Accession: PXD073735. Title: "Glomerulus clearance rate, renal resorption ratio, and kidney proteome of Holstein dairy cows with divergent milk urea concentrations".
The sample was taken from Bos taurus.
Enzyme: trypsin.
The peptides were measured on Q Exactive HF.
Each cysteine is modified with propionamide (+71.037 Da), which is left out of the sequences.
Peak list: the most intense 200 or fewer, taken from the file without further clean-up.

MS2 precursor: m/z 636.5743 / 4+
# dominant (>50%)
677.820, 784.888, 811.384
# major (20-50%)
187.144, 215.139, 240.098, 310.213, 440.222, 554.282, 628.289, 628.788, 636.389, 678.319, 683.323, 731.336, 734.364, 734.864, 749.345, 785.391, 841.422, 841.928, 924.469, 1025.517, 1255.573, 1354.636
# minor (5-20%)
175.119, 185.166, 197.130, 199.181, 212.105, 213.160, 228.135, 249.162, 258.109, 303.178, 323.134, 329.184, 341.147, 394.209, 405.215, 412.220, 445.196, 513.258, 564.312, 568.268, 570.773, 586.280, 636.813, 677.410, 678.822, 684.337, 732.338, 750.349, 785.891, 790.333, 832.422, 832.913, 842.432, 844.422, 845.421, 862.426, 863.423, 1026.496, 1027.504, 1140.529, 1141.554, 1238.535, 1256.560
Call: EQTVQYILTLVDDTLQENHQR (secure)
PTMs: none
Chemical formula: C109H175N31O39
Calculated mass: 2542.2663 Da
Error: +0.7 ppm
Bonds covered: 16 of 20
Taxon: Bos taurus
Precursor neutral mass: 2542.268 Da
Stretches of unproven order: E1-Q2, T3-Q5, N18-H19
Labelled peaks:
- y1, 175.12
- internal LV-CO, 185.17
- internal LT-CO, 187.14
- internal LT-H2O, 197.13
- y3-NH3²⁺, 212.11
- internal LV, 213.16
- internal LT, 215.14
- internal VQ, 228.14
- b2-H2O, 240.10
- b2, 258.11
- y2, 303.18
- internal QTV, 329.18
- b3-H2O, 341.15
- internal QYI, 405.22
- b4-H2O, 440.22
- internal DDTL, 445.20
- y8²⁺, 513.26
- y4, 554.28
- b5-H2O, 568.27
- y9²⁺, 570.77
- b5, 586.28
- y10²⁺, 628.29
- y10²⁺ M+1, 628.79
- y11²⁺, 677.82
- y11²⁺ M+1, 678.32
- y11²⁺ M+2, 678.82
- y5, 683.32
- b6-H2O, 731.34
- b6-H2O M+1, 732.34
- y12²⁺, 734.36
- y12²⁺ M+1, 734.86
- b6, 749.35
- b6 M+1, 750.35
- y13²⁺, 784.89
- y13²⁺ M+1, 785.39
- y13²⁺ M+2, 785.89
- y6, 811.38
- y14-H2O²⁺, 832.42
- y14-NH3²⁺, 832.91
- y14²⁺, 841.42
- y14²⁺ M+1, 841.93
- y14²⁺ M+2, 842.43
- b7-H2O, 844.42
- b7-H2O M+1, 845.42
- b7, 862.43
- b7 M+1, 863.42
- y7, 924.47
- y8, 1025.52
- y9, 1140.53
- y10-NH3, 1238.54
- y10, 1255.57
- y11, 1354.64